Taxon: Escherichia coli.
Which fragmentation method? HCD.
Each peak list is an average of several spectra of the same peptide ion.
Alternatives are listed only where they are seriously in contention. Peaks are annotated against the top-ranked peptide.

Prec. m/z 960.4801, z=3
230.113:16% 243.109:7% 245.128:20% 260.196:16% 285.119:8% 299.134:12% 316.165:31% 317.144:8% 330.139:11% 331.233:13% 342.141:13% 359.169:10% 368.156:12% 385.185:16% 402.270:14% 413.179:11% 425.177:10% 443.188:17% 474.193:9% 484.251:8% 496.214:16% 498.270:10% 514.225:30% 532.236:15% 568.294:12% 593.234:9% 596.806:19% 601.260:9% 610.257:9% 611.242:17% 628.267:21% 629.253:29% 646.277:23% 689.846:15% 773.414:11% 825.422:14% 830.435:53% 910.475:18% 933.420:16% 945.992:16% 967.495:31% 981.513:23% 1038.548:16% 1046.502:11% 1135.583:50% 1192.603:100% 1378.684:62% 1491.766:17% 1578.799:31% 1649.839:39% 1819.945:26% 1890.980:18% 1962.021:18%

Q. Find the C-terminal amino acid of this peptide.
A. Lysine, symbol K.

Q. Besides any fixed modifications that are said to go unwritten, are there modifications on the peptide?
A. Modified: yes (carbamidomethylation on C8).

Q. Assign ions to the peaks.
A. 260.196 y2 +LK; 331.233 y3 +A; 402.270 y4 +A; 773.414 y8; 830.435 y9 +G; 967.495 y10 +H; 484.251 y10^2; 1135.583 y12 +PA; 568.294 y12^2; 1192.603 y13 +G; 596.806 y13^2; 1378.684 y14 +W; 689.846 y14^2; 1491.766 y15 +L; 1578.799 y16 +S; 1649.839 y17 +A; 825.422 y17^2; 1819.945 y19 +GI; 910.475 y19^2; 1890.980 y20 +A; 945.992 y20^2; 1962.021 y21 +A; 981.513 y21^2; 330.139 b4; 628.267 b7-NH3; 243.109 int GAN; 245.128 int PF; 316.165 int PFA; 359.169 int NPF

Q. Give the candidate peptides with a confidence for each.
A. SGANPFAC(cam)IAAGIASLWGPAHGGANEAALK
Probability: 99%